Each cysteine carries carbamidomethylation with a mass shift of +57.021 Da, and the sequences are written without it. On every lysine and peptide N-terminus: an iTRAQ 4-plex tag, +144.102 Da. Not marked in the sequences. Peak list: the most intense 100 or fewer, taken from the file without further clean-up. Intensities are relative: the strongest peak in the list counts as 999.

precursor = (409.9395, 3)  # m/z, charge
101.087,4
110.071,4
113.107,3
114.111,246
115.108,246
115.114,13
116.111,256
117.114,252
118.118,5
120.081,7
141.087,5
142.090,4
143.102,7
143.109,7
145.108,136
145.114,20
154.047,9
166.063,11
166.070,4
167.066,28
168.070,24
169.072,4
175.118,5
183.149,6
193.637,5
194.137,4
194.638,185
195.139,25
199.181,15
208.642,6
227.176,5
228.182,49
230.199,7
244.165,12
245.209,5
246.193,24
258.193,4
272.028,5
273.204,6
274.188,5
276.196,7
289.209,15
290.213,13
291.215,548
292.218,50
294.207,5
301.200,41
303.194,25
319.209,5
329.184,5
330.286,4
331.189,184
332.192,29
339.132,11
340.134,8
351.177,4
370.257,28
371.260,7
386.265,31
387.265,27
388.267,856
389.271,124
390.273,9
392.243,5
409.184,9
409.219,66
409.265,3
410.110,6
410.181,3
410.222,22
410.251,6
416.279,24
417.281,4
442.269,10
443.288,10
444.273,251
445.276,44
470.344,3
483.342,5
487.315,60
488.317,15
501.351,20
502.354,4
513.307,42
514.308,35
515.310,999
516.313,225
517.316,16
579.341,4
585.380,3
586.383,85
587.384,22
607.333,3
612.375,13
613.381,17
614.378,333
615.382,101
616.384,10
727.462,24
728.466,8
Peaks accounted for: 291.215 = y1 +K; 388.267 = y2 +P; 194.638 = y2++; 501.351 = y3 +L; 331.189 = b1 +W; 444.273 = b2 +L; 515.310 = b3 +A; 614.378 = b4 +V; 727.462 = b5 +L; 273.204 = y1-H2O; 274.188 = y1-NH3; 370.257 = y2-H2O; 483.342 = y3-H2O; 303.194 = a1; 416.279 = a2; 487.315 = a3; 586.383 = a4; 199.181 = int(LL-CO); 227.176 = int(LL); 145.108 = cleaved tag; 114.111 = reporter; 115.108 = reporter; 115.114 = reporter; 116.111 = reporter; 117.114 = reporter; 118.118 = reporter 13C; 195.139 = y2++ 13C; 292.218 = y1 13C; 332.192 = b1 13C; 371.260 = y2-H2O 13C; 389.271 = y2 13C; 390.273 = y2 13C2; 417.281 = a2 13C; 445.276 = b2 13C; 488.317 = a3 13C; 502.354 = y3 13C; 516.313 = b3 13C; 517.316 = b3 13C2; 587.384 = a4 13C; 615.382 = b4 13C; 616.384 = b4 13C2; 728.466 = b5 13C
Top hit: WLAVLLPK [secure, 99%]
Modified residues: only the fixed ones; Theoretical neutral mass: 1226.7995 Da; Error: -2.3 ppm; Intensity explained: 89%; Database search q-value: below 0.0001; Neutral mass: 1226.797 Da; Order not fixed by the main ion series: none

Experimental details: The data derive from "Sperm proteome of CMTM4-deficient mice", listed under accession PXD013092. Taxon: Mus musculus. enzyme=trypsin. The instrument in this experiment was Q Exactive.